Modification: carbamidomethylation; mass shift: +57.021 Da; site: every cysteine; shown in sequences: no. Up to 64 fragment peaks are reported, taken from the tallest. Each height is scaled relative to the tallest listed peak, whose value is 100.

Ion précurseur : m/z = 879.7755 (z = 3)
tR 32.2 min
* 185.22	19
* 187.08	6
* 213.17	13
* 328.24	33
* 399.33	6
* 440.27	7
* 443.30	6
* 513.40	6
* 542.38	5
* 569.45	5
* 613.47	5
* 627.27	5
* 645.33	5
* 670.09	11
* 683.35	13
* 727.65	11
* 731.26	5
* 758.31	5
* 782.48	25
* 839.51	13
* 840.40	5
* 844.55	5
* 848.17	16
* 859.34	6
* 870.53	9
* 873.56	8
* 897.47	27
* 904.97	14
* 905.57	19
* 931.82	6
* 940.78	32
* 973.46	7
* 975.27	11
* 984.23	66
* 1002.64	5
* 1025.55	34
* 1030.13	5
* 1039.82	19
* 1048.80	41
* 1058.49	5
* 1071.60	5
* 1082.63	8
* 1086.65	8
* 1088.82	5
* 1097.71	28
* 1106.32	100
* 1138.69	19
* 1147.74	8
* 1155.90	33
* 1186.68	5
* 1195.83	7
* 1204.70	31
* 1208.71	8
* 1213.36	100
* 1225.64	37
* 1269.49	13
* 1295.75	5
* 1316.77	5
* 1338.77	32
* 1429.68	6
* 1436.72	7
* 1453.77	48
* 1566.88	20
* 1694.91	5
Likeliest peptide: VLDVDESANQIDLSIKDVNEHQR
Confidence in the match: very strong, 99%
Calculated monoisotopic mass: 2636.3042 Da
Error: +0.2 ppm
Measured neutral mass: 2636.305 Da
Order taken from the database: H21-R23
What each peak is:
* 185.22	19 [a2]
* 187.08	6 [unknown]
* 213.17	13 [b2]
* 328.24	33 [b3]
* 399.33	6 [a4]
* 440.27	7 [y3]
* 443.30	6 [unknown]
* 513.40	6 [y8²⁺]
* 542.38	5 [b5]
* 569.45	5 [y4]
* 613.47	5 [y10²⁺]
* 627.27	5 [unknown]
* 645.33	5 [unknown]
* 670.09	11 [y11²⁺]
* 683.35	13 [y5]
* 727.65	11 [y12²⁺]
* 731.26	5 [unknown]
* 758.31	5 [b7]
* 782.48	25 [y6]
* 839.51	13 [unknown]
* 840.40	5 [unknown]
* 844.55	5 [unknown]
* 848.17	16 [y14²⁺]
* 859.34	6 [unknown]
* 870.53	9 [unknown]
* 873.56	8 [unknown]
* 897.47	27 [y7]
* 904.97	14 [y15²⁺]
* 905.57	19 [unknown]
* 931.82	6 [unknown]
* 940.78	32 [y16²⁺]
* 973.46	7 [unknown]
* 975.27	11 [y17-H2O²⁺]
* 984.23	66 [y17²⁺]
* 1002.64	5 [unknown]
* 1025.55	34 [y8]
* 1030.13	5 [unknown]
* 1039.82	19 [y18-H2O²⁺]
* 1048.80	41 [y18²⁺]
* 1058.49	5 [unknown]
* 1071.60	5 [b10]
* 1082.63	8 [unknown]
* 1086.65	8 [unknown]
* 1088.82	5 [unknown]
* 1097.71	28 [unknown]
* 1106.32	100 [y19²⁺]
* 1138.69	19 [y9]
* 1147.74	8 [unknown]
* 1155.90	33 [y20²⁺]
* 1186.68	5 [unknown]
* 1195.83	7 [unknown]
* 1204.70	31 [unknown]
* 1208.71	8 [y10-NH3]
* 1213.36	100 [y21²⁺]
* 1225.64	37 [y10]
* 1269.49	13 [y22²⁺]
* 1295.75	5 [unknown]
* 1316.77	5 [unknown]
* 1338.77	32 [y11]
* 1429.68	6 [unknown]
* 1436.72	7 [y12-NH3]
* 1453.77	48 [y12]
* 1566.88	20 [y13]
* 1694.91	5 [y14]

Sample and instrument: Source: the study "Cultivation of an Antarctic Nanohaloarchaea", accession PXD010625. The sample: run type: fraction series; organism: Candidatus Nanohaloarchaeum antarcticus with Halorubrum lacusprofundi (enrichment co-culture); material: cells (whole cell protein extract); extract: SDS-PAGE gel slice, in-gel trypsin digest; fraction: gel slice below 52 kDa. Protein digestion was performed with trypsin. The experiment used Orbitrap Fusion Lumos as its mass spectrometer. Expect fragment mass errors of up to 0.5 m/z.